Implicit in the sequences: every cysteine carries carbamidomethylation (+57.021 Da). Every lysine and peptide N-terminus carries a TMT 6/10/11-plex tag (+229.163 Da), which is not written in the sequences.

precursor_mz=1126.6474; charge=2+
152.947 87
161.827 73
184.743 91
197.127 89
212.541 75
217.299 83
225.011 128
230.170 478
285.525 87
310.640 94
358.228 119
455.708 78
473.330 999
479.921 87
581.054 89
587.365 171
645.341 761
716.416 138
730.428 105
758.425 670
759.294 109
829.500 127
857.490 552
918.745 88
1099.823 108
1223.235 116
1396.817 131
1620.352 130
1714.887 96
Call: QGTEIVPVGEALLENPK
ID confidence: secure
Other contenders: none in contention
Modified residues: only the fixed ones; Molecular formula: C95[13C]8H172N22[15N]2O31; Theoretical neutral mass: 2251.2829 Da; Precursor mass error: -1.2 ppm; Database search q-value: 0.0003
Fragment matches: 473.330 y2 | 645.341 b4 | 758.425 b5 | 857.490 b6 | 230.170 intact tag | 587.365 y3 | 716.416 y4 | 829.500 y5 | 358.228 b1 | 730.428 a5 | 197.127 VP internal

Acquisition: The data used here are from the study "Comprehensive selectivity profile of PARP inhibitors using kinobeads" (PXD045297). Organism(s): Homo sapiens. Conditions of this sample: material: lysate mix of HEK293, K-562, HepG2 cells and placenta; method: kinobeads pull-down, TMT labelled. Peptides were produced with trypsin as the protease.